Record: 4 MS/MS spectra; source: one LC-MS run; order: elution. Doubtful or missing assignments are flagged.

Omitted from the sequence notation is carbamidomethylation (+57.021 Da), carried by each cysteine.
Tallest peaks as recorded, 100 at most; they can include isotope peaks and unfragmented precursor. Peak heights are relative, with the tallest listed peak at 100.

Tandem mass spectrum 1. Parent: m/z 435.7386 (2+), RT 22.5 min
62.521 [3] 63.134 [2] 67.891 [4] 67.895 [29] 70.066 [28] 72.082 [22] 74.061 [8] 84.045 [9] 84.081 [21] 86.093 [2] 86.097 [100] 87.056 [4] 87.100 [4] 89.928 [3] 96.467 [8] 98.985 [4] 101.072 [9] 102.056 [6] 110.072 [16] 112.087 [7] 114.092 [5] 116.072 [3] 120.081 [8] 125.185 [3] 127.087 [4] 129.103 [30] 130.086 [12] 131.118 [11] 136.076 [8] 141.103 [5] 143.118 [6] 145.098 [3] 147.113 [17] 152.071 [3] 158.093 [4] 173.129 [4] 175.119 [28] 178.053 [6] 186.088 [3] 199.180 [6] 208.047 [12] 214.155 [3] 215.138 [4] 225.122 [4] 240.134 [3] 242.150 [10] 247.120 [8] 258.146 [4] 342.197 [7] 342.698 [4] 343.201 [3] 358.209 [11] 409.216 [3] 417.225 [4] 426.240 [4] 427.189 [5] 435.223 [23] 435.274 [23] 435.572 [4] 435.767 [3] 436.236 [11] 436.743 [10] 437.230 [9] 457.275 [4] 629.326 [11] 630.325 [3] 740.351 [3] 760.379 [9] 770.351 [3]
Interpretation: LQGDVPNK
Estimated confidence: about even
Fragment annotation: 86.097 (imm(L/I)), 129.103 (y1-H2O), 70.066 (imm(P)), 72.082 (imm(V)), 84.081 (imm(K-NH3)), 147.113 (y1), 130.086 (y1-NH3), 629.326 (y6), 358.209 (y3), 242.150 (b2), 84.045 (imm(Q-NH3)), 101.072 (imm(Q)), 457.275 (y4), 87.100 (imm(L/I) iso1), 225.122 (b2-NH3), 87.056 (imm(N)), 740.351 (y7-NH3), 214.155 (a2), 630.325 (y6 iso1)

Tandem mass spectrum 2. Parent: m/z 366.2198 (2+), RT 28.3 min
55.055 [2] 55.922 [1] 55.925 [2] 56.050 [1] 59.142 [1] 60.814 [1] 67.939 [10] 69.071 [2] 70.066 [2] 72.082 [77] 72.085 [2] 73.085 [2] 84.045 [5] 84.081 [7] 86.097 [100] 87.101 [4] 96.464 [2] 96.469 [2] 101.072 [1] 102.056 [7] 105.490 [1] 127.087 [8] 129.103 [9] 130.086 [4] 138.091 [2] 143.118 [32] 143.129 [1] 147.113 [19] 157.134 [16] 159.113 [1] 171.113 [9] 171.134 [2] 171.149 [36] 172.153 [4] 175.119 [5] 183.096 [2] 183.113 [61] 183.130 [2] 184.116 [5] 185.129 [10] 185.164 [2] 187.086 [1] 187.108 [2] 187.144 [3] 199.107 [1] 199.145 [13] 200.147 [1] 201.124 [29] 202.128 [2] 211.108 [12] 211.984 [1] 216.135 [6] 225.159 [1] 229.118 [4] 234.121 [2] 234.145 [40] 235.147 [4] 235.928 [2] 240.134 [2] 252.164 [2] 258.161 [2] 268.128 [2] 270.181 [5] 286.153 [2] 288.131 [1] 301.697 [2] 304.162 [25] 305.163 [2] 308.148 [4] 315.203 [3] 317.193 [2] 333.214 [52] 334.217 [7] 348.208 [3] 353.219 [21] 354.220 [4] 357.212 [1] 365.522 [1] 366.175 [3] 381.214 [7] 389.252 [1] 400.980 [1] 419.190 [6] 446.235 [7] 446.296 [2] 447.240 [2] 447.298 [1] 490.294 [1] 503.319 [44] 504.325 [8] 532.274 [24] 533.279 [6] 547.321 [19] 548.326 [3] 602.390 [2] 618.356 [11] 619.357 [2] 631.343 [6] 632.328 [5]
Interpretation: EVGIVSK
Estimated confidence: highly likely
Mass error: +3.5 ppm
Backbone bonds with an ion: 6 of 6
Order not fixed by the main ion series: none
Fragment annotation: 86.097 (imm(L/I)), 72.082 (imm(V)), 333.214 (y3), 503.319 (y5), 234.145 (y2), 143.118 (int. GI-CO), 201.124 (a2), 147.113 (y1), 211.108 (b2-H2O), 129.103 (y1-H2O), 171.113 (int. GI), 504.325 (y5 iso1), 334.217 (y3 iso1), 381.214 (b4-H2O), 84.081 (imm(K-NH3)), 102.056 (a1), 216.135 (y2-H2O), 84.045 (imm(E-H2O)), 270.181 (int. VGI), 229.118 (b2), 130.086 (y1-NH3), 235.147 (y2 iso1), 87.101 (imm(L/I) iso1), 315.203 (y3-H2O), 446.296 (y4), 252.164 (y5^2), 268.128 (b3-H2O), 73.085 (imm(V) iso1), 301.697 (y6^2), 187.108 (int. VS), 202.128 (a2 iso1), 602.390 (y6), 357.212 (p-H2O^2), 159.113 (int. VS-CO), 447.298 (y4 iso1)

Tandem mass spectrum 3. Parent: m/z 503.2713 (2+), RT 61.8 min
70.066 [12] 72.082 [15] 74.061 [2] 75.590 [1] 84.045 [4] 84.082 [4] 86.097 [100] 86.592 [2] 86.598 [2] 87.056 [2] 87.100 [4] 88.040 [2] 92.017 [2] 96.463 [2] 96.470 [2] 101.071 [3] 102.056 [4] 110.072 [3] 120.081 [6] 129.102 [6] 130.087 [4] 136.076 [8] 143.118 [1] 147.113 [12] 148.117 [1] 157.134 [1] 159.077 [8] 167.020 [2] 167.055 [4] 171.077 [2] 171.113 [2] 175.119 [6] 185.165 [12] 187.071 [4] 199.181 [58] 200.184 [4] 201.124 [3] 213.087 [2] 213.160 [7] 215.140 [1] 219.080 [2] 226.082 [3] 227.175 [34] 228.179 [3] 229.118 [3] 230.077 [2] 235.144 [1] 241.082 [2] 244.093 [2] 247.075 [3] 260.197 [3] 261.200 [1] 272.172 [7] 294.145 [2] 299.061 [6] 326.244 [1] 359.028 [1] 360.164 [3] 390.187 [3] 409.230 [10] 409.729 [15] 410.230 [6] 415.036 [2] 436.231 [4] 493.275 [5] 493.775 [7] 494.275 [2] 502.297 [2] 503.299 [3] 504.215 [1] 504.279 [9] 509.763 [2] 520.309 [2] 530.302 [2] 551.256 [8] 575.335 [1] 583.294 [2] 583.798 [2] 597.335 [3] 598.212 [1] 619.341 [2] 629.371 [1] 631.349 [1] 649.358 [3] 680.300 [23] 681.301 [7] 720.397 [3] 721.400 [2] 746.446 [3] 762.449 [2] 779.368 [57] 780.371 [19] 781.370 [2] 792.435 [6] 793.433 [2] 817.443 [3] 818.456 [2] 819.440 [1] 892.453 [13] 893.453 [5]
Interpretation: ILVEDNFR
Estimated confidence: highly likely
Mass error: -1.0 ppm
Backbone bonds with an ion: 6 of 7
Taxon: Pristionchus pacificus
Order not fixed by the main ion series: N6-F7
Fragment annotation: 86.097 (imm(L/I)), 199.181 (a2), 779.368 (y6), 227.175 (b2), 680.300 (y5), 780.371 (y6 iso1), 72.082 (imm(V)), 892.453 (y7), 185.165 (int. LV-CO), 551.256 (y4), 681.301 (y5 iso1), 213.160 (int. LV), 175.119 (y1), 120.081 (imm(F)), 893.453 (y7 iso1), 200.184 (a2 iso1), 436.231 (y3), 102.056 (imm(E)), 84.045 (imm(E-H2O)), 229.118 (int. VE), 390.187 (y6^2), 201.124 (int. VE-CO), 228.179 (b2 iso1), 87.056 (imm(N)), 781.370 (y6 iso2), 88.040 (imm(D)), 230.077 (int. DN), 326.244 (b3)

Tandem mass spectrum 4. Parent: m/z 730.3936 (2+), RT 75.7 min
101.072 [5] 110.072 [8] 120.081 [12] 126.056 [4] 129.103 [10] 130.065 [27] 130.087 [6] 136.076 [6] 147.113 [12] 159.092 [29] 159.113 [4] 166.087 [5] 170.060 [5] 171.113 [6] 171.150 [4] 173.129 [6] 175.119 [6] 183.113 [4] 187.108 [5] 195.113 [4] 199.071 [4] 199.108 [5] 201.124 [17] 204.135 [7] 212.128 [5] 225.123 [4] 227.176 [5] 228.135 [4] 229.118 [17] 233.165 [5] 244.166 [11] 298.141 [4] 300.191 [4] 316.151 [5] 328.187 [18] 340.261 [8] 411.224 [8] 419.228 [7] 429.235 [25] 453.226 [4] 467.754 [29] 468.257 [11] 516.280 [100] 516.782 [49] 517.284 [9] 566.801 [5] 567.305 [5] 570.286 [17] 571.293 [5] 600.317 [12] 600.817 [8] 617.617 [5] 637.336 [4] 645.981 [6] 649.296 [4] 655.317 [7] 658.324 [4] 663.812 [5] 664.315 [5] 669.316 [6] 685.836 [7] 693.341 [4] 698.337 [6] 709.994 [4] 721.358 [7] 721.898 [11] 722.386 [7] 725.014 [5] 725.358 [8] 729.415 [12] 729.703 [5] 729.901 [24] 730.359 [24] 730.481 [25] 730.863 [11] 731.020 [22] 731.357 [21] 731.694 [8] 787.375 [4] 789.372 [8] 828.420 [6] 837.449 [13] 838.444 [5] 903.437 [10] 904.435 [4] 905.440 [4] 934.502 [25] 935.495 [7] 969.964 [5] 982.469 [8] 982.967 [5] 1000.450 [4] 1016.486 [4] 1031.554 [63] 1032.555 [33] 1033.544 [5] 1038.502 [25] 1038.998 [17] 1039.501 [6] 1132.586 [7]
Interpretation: LDVTPPPGLPGPDGK
Estimated confidence: almost certain
Mass error: +0.5 ppm
Backbone bonds with an ion: 8 of 14
Taxon: Pristionchus pacificus
Order not fixed by the main ion series: L1-D2, P7-L9, P10-D13
Fragment annotation: 516.280 (y11^2), 1031.554 (y11), 516.782 (y11^2 iso1), 1032.555 (y11 iso1), 467.754 (y10^2), 934.502 (y10), 429.235 (b4), 328.187 (b3), 570.286 (y6), 201.124 (a2), 229.118 (b2), 837.449 (y9), 147.113 (y1), 468.257 (y10^2 iso1), 129.103 (y1-H2O), 517.284 (y11^2 iso2), 411.224 (b4-H2O), 204.135 (y2), 419.228 (y9^2), 722.386 (y8-H2O), 130.087 (y1-NH3), 171.113 (int. GL), 567.305 (y12^2 iso1), 199.108 (int. TP), 187.108 (y2-NH3), 571.293 (y6 iso1), 566.801 (y12^2), 316.151 (int. DVT), 300.191 (a3), 298.141 (int. DVT-H2O), 195.113 (int. PP)

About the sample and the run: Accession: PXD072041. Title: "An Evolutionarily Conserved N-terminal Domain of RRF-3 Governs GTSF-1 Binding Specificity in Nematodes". Species in the dataset: Caenorhabditis briggsae and Pristionchus pacificus. The sample: material: whole animals (gravid adults); genotype: wild type; treatment: IgG control (rabbit IgG); time: adult; extract: immunoprecipitation. The proteins underwent trypsin digestion. Instrument = Q Exactive Plus; fragmentation = HCD.